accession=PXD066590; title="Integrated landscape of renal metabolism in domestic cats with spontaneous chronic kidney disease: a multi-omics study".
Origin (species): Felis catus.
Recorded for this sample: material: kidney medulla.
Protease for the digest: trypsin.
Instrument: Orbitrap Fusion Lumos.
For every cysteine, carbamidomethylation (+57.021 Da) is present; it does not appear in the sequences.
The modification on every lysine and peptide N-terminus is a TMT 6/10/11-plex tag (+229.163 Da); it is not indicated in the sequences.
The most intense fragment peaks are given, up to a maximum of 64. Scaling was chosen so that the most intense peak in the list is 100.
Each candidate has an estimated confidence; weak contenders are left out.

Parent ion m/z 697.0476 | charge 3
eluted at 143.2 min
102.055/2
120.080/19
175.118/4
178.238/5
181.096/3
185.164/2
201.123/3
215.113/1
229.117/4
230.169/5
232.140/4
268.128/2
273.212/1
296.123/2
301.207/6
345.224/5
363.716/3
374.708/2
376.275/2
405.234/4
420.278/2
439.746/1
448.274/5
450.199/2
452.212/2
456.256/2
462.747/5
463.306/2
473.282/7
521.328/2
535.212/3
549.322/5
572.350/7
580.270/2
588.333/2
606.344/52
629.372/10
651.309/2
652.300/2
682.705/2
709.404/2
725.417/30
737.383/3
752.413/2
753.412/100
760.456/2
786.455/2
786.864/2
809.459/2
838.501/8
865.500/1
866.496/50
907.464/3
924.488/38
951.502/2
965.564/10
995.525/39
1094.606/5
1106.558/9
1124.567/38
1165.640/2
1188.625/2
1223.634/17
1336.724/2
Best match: AFTGFIVEADT[-18.0106]PGVQIGR (90%)
Chemical formula: C93[13C]4H150N23[15N]O27; Theoretical neutral mass: 2088.1207 Da; Error: +0.1 ppm; Matched intensity: 92%; Protein: Medium-chain specific acyl-CoA dehydrogenase, mitochondrial (ALDH1A3, A0ABI7Y1A1); Position in protein: 278-295; Precursor neutral mass: 2088.121 Da; Order taken from the database: none
Assignments: 102.055 (imm E) | 120.080 (imm F) | 175.118 (y1) | 181.096 (T[-18.0106]P internal) | 201.123 (VE-CO internal) | 215.113 (y2-NH3) | 229.117 (VE internal) | 230.169 (tag ion) | 232.140 (y2) | 273.212 (a1) | 296.123 (DT[-18.0106]P internal) | 301.207 (b1) | 345.224 (y3) | 363.716 (y7²⁺) | 405.234 (y8²⁺) | 420.278 (a2) | 448.274 (b2) | 456.256 (y4-NH3) | 462.747 (y9²⁺) | 473.282 (y4) | 521.328 (a3) | 549.322 (b3) | 572.350 (y5) | 588.333 (b4-H2O) | 606.344 (b4) | 629.372 (y6) | 709.404 (y7-NH3) | 725.417 (a5) | 753.412 (b5) | 809.459 (y8) | 838.501 (a6) | 866.496 (b6) | 907.464 (y9-NH3) | 924.488 (y9) | 965.564 (b7) | 995.525 (y10) | 1094.606 (b8) | 1106.558 (y11-H2O) | 1124.567 (y11) | 1165.640 (b9) | 1223.634 (y12) | 1336.724 (y13)